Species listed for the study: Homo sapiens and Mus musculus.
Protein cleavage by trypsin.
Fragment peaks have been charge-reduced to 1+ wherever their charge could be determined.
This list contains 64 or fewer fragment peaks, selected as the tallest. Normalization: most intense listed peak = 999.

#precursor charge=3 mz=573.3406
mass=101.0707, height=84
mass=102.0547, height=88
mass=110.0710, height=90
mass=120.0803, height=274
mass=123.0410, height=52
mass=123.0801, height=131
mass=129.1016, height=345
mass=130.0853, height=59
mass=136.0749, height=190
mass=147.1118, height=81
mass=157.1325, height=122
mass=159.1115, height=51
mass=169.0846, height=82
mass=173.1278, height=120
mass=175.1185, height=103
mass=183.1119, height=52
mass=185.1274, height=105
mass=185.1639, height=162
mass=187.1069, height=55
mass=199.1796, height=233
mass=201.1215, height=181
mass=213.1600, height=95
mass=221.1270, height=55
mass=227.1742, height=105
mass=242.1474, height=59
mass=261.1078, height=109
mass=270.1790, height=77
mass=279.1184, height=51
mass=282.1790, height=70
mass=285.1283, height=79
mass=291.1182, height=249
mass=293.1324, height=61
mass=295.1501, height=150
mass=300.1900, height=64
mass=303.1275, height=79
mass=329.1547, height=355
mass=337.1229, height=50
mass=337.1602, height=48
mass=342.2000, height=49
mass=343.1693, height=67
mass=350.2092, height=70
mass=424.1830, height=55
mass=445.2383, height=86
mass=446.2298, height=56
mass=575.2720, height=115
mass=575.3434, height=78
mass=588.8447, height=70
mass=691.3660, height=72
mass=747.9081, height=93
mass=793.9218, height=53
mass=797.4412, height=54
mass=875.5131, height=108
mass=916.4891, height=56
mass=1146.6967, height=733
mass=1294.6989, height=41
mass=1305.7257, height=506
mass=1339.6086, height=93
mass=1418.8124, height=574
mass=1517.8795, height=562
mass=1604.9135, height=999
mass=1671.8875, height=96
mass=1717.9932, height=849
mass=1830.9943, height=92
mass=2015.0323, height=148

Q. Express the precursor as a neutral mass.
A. Result 1717.000 Da; calc: (m/z − 1.00728) × 3.

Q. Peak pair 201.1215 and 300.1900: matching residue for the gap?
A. The residue mass of valine (V) is 99.0684, which matches the gap of 99.0685.

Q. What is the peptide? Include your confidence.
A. ISVLEALRHPIQVSR 99%

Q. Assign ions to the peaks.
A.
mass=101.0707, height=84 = imm(Q)
mass=102.0547, height=88 = imm(E)
mass=110.0710, height=90 = imm(H)
mass=120.0803, height=274 = ?
mass=123.0410, height=52 = ?
mass=123.0801, height=131 = ?
mass=129.1016, height=345 = ?
mass=130.0853, height=59 = ?
mass=136.0749, height=190 = ?
mass=147.1118, height=81 = ?
mass=157.1325, height=122 = ?
mass=159.1115, height=51 = ?
mass=169.0846, height=82 = ?
mass=173.1278, height=120 = a2
mass=175.1185, height=103 = y1
mass=183.1119, height=52 = b2-18
mass=185.1274, height=105 = ?
mass=185.1639, height=162 = ?
mass=187.1069, height=55 = ?
mass=199.1796, height=233 = ?
mass=201.1215, height=181 = b2
mass=213.1600, height=95 = ?
mass=221.1270, height=55 = ?
mass=227.1742, height=105 = ?
mass=242.1474, height=59 = ?
mass=261.1078, height=109 = ?
mass=270.1790, height=77 = ?
mass=279.1184, height=51 = ?
mass=282.1790, height=70 = b3-18
mass=285.1283, height=79 = ?
mass=291.1182, height=249 = ?
mass=293.1324, height=61 = ?
mass=295.1501, height=150 = ?
mass=300.1900, height=64 = b3
mass=303.1275, height=79 = ?
mass=329.1547, height=355 = ?
mass=337.1229, height=50 = ?
mass=337.1602, height=48 = ?
mass=342.2000, height=49 = int. VLE
mass=343.1693, height=67 = ?
mass=350.2092, height=70 = y6^2
mass=424.1830, height=55 = ?
mass=445.2383, height=86 = ?
mass=446.2298, height=56 = ?
mass=575.2720, height=115 = ?
mass=575.3434, height=78 = ?
mass=588.8447, height=70 = y10^2
mass=691.3660, height=72 = ?
mass=747.9081, height=93 = ?
mass=793.9218, height=53 = ?
mass=797.4412, height=54 = ?
mass=875.5131, height=108 = ?
mass=916.4891, height=56 = ?
mass=1146.6967, height=733 = ?
mass=1294.6989, height=41 = ?
mass=1305.7257, height=506 = y11
mass=1339.6086, height=93 = ?
mass=1418.8124, height=574 = y12
mass=1517.8795, height=562 = y13
mass=1604.9135, height=999 = y14
mass=1671.8875, height=96 = ?
mass=1717.9932, height=849 = precursor
mass=1830.9943, height=92 = ?
mass=2015.0323, height=148 = ?

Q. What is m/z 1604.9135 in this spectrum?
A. The ion at m/z 1604.9135 is y14, corresponding to the last 14 residues (SVLEALRHPIQVSR), charge 1+.

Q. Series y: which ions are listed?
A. y1, y6, y10, y11, y12, y13 and y14.

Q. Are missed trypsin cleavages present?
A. Missed cleavage count: 1; located after R8.